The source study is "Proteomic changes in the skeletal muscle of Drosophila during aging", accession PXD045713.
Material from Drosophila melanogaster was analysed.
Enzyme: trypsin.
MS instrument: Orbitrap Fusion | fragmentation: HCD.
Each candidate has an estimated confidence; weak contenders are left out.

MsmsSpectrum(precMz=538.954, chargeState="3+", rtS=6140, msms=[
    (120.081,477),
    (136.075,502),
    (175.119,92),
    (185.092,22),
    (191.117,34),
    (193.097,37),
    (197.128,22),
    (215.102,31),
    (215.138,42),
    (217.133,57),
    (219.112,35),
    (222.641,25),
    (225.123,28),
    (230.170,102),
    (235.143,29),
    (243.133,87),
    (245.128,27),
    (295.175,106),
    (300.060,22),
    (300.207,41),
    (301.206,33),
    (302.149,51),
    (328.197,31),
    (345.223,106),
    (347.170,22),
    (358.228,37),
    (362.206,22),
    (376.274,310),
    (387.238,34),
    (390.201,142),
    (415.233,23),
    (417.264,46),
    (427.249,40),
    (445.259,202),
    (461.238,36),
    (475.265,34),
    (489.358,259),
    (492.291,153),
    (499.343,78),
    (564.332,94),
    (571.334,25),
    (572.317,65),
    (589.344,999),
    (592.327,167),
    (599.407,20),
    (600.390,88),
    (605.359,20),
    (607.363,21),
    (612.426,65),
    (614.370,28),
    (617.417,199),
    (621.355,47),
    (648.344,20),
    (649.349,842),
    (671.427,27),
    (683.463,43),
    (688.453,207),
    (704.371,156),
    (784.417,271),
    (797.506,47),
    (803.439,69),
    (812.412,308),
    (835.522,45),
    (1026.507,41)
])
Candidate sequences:
1) [TMT6plex]-AGSFGYVDPFGIR (very high)
Molecular formula: C73[13C]4H112N17[15N]O20
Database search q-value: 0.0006
Source protein: GH27759p (Dmel\CG1136, Q9VZJ2)
Position in protein: 406-418
Organism: Drosophila melanogaster
Measured neutral mass: 1613.840 Da
Stretches of unproven order: G11-I12
Fragment assignments:
m/z 589.344: y5
m/z 649.349: b5
m/z 136.075: imm Y
m/z 120.081: imm F
m/z 812.412: b6
m/z 784.417: a6
m/z 445.259: b3
m/z 592.327: b4
m/z 704.371: y6
m/z 492.291: y4
m/z 295.175: y5++
m/z 345.223: y3
m/z 230.170: cleaved tag
m/z 564.332: a4
m/z 175.119: y1
m/z 803.439: y7
m/z 572.317: y5-NH3
m/z 217.133: internal PF-CO
m/z 302.149: internal PFG
m/z 621.355: a5
m/z 417.264: a3
m/z 1026.507: b8
m/z 427.249: b3-H2O
m/z 358.228: b2
m/z 475.265: y4-NH3
m/z 301.206: b1
m/z 328.197: y3-NH3
m/z 215.102: internal VD
m/z 245.128: internal PF
m/z 415.233: internal PFGI